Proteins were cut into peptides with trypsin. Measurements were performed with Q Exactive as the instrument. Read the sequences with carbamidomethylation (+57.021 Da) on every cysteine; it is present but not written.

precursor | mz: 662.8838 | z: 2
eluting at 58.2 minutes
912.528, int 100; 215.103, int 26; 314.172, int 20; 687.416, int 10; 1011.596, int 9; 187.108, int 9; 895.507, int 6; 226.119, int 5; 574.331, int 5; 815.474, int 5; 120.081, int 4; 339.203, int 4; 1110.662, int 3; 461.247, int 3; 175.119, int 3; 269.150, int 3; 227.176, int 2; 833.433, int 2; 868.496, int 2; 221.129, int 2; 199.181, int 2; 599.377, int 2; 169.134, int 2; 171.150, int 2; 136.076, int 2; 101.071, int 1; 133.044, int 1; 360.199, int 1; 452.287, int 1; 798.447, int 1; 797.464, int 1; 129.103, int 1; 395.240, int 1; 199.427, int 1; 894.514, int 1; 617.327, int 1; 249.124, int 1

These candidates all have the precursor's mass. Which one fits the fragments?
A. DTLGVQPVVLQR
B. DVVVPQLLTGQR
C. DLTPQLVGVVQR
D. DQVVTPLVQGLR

B, i.e. DVVVPQLLTGQR. Ion matches (b and y): 1 for A, 11 for B, 1 for C and 1 for D.

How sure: very high
Labelled peaks:
immonium Q	101.071
y1	175.119
a2	187.108
internal LL-28	199.181
b2	215.103
internal PQ	226.119
internal LL	227.176
b3	314.172
internal PQL	339.203
y3	360.199
internal PQLL	452.287
y4	461.247
y5	574.331
y6	687.416
y7-18	797.464
y7-17	798.447
y7	815.474
y8-18	894.514
y8-17	895.507
y8	912.528
y9	1011.596
y10	1110.662